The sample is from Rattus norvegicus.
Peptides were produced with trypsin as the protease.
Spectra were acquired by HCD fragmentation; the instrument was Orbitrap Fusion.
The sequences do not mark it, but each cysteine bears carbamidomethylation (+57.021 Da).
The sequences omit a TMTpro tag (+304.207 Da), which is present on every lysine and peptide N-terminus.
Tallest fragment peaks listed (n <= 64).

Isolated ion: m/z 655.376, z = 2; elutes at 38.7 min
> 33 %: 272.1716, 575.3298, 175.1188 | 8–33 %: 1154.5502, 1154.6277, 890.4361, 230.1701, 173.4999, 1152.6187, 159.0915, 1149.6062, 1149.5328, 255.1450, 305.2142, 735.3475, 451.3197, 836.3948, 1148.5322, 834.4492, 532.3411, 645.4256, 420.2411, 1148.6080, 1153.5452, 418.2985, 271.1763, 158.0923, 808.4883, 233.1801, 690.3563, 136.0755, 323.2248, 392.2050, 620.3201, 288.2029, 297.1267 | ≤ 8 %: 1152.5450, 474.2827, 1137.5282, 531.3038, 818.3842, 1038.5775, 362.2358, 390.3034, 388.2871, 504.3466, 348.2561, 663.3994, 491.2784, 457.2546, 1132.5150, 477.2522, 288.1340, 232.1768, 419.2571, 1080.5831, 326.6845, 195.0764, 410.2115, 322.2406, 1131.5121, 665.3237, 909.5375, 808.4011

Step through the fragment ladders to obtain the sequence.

The 2+ precursor at m/z 655.376 corresponds to a neutral mass of 1308.737 Da.

y ladder, read from the C-terminal end, beginning with water plus a proton (19.018):
y1 175.1188: +156.1010 = R
y2 272.1716: +97.0528 = P
y? 665.3237: +393.1521 = an unread stretch
Remaining mass between the last y ion and MH+: 644.42 = an unread stretch

We read the b series from the N-terminus, starting from a proton (1.007):
b1 362.2358: +361.2285 = G with the terminal +304.21
b2 419.2571: +57.0213 = G
b3 532.3411: +113.0840 = L/I
b4 645.4256: +113.0845 = L/I
b5 808.4883: +163.0627 = Y
b6 909.5375: +101.0492 = T
b7 1038.5775: +129.0400 = E
MH+ less water exceeds the last b ion by 253.16, corresponding to tentatively P + R, order unknown

Match = GGILYTEPR, mass (calc.) = 1308.736 Da. These steps cannot tell L from I.

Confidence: firm
Peaks accounted for: 175.1188: y1, 272.1716: y2, 665.3237: y5, 362.2358: b1, 419.2571: b2, 532.3411: b3, 645.4256: b4, 808.4883: b5, 909.5375: b6, 1038.5775: b7, 158.0923: y1-NH3, 255.1450: y2-NH3, 504.3466: a3, 136.0755: Imm-Y, 305.2142: tag ion